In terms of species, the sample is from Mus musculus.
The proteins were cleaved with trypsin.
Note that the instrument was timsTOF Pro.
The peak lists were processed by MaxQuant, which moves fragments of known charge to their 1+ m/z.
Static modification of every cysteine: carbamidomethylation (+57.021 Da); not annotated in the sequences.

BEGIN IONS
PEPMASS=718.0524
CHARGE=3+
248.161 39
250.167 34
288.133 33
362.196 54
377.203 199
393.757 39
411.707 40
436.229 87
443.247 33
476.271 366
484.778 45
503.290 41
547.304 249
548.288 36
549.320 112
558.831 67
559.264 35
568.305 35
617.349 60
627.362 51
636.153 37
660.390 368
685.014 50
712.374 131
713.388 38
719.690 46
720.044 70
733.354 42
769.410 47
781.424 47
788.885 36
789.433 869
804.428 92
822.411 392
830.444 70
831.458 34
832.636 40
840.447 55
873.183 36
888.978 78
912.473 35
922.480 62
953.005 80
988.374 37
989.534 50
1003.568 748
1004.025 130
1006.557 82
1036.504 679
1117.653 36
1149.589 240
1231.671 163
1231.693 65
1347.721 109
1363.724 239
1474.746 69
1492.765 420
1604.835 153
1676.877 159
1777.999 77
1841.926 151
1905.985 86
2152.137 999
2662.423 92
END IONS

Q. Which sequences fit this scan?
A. {"GHQLLSADVDIK[+86.0368]ELAVETK": "good, 90%"}

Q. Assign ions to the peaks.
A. y2 (248.16) | y3 (377.20) | y4 (476.27) | y5 (547.30) | y6 (660.39) | y7 (789.43) | y8 (1003.57) | y9(2+) (558.83) | y10 (1231.67) | b4 (436.23) | b5 (549.32) | b8 (822.41) | b8(2+) (411.71) | b10 (1036.50) | b11 (1149.59) | b12 (1363.72) | b13 (1492.77) | b15 (1676.88) | b17(2+) (953.01) | b13-18 (1474.75) | b15-17(2+) (830.44) | parent-17(3+) (712.37) | parent (2152.14) | int DIK[+86.0368] (443.25)

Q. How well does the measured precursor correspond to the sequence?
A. Error -3.2 ppm vs. calculated m/z 718.0547.

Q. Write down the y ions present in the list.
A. y2, y3, y4, y5, y6, y7, y8, y9 and y10.